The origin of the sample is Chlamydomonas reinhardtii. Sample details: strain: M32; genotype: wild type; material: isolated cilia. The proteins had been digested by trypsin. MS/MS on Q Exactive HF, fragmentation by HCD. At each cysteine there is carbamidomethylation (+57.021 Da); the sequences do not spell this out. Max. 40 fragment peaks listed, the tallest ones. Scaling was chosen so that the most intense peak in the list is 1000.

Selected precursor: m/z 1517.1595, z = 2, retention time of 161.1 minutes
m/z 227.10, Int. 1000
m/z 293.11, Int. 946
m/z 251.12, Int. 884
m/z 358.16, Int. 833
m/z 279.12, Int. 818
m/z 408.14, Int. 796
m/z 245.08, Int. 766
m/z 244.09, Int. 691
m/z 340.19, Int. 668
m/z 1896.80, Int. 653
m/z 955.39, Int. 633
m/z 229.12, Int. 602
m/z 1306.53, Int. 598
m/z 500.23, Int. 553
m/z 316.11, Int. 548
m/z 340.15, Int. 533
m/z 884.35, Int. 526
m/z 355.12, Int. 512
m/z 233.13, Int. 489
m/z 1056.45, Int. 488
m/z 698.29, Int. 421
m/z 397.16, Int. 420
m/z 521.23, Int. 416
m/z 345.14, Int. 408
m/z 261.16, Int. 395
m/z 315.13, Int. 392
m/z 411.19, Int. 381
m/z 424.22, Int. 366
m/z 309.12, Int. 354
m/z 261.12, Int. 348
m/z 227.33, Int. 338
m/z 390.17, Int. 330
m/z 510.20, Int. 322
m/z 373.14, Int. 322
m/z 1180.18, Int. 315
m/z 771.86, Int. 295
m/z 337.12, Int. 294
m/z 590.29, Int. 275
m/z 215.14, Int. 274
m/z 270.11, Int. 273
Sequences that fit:
#1 MFLDEYPEIPYDTLSYTAGECNYGGK, 90%
PTMs: only the fixed ones
Molecular formula: C136H193N29O46S2
Monoisotopic mass: 3032.3096 Da
Intensity explained: 44%
Backbone bonds with an ion: 8 of 25
Measured neutral mass: 3032.304 Da
Order not fixed by the main ion series: M1-F2, L3-L14, S15-Y16, G19-E20, C21-N22, G24-K26
What each peak is:
261.16  y3
424.22  y4
698.29  y6
884.35  y8
955.39  y9
1056.45  y10
1306.53  y12
279.12  b2
521.23  y5-NH3
251.12  a2
340.15  internal-LDE-H2O
340.19  internal-PEI
358.16  internal-LDE
390.17  internal-EYP
408.14  internal-DEY
590.29  internal-PYDTL